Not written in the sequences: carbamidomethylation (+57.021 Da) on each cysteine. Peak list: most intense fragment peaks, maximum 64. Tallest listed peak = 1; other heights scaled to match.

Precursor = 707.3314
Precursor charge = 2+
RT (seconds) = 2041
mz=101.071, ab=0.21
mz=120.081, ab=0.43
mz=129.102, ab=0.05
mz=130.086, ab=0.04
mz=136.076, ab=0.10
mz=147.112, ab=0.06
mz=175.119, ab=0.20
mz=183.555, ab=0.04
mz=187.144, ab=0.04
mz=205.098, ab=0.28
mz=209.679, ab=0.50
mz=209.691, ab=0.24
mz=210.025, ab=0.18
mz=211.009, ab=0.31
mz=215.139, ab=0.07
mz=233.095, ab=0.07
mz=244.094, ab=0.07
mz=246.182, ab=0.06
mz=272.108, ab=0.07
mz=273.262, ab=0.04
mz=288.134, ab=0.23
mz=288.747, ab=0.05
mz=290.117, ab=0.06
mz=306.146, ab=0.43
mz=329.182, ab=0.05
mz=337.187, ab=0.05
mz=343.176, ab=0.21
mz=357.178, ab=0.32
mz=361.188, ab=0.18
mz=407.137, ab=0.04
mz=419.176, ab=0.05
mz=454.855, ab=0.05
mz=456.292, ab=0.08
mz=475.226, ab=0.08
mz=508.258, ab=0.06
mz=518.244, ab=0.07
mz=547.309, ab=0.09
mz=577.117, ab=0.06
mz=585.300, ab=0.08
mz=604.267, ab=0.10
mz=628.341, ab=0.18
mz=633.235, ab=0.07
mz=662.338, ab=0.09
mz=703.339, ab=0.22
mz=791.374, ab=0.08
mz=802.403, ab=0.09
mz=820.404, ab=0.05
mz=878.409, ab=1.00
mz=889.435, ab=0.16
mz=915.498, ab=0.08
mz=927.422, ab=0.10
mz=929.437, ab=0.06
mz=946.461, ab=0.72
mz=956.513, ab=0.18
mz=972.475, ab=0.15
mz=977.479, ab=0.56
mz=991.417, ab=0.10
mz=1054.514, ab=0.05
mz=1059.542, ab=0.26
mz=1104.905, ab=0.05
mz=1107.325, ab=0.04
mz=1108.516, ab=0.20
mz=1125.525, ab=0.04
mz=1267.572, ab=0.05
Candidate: FGTMVSEDTAEVK - 0.99
Modifications: none
Elemental formula: C60H96N14O23S
Precursor mass error: -0.8 ppm
Intensity explained: 38%
Labelled peaks:
147.112 y1+
246.182 y2+
547.309 y5+
662.338 y6+
791.374 y7+
878.409 y8+
977.479 y9+
1108.516 y10+
205.098 b2+
306.146 b3+
129.102 y1-H2O+
130.086 y1-NH3+
288.134 b3-H2O+
419.176 b4-H2O+
518.244 b5-H2O+
272.108 internal GTM-H2O
290.117 internal GTM
120.081 immonium F

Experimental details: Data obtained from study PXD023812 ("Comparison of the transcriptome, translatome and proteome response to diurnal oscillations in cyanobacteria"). The sample analysed here came from Synechocystis sp. PCC 6803 substr. GT-I. The sample: strain: PCC 6803 substrain GT-I; material: cells; medium: BG-11; setting: turbidostat photobioreactor, artificial day-night light regime, 7% CO2. The digesting enzyme was trypsin. Acquisition details: instrument Q Exactive HF, fragmentation HCD.